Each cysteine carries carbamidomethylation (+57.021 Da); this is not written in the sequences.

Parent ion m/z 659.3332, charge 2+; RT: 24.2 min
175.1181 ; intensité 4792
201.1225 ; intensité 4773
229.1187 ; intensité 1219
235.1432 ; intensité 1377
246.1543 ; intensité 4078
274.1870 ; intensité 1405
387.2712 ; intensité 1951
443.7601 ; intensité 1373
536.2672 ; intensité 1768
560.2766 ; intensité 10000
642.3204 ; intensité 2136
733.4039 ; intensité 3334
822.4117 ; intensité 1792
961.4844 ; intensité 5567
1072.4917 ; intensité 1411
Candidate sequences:
* DLQNNSCVIVR (about even, 50%)
* DLQNNSCVLVR (about even, 50%)
The I/L forms fit the peaks equally well.
Measured neutral mass: 1316.652 Da
Assigned peaks for the leading candidate: [(175.1181, "y1"), (201.1225, "a2"), (229.1187, "b2"), (274.1870, "y2"), (387.2712, "y3"), (536.2672, "y9-H2O++"), (733.4039, "y6"), (961.4844, "y8")]

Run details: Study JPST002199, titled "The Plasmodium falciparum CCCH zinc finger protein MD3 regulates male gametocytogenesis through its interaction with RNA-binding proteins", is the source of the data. The study asks how the CCCH zinc finger protein MD3 controls male gametocyte development in Plasmodium falciparum. Proximity labelling (BioID) of MD3 in gametocytes, followed by mass spectrometry of the biotinylated proteins, was used to map its interaction network. The sample: organism: Plasmodium falciparum. Digestion of the proteins employed trypsin. Fragmentation used: HCD.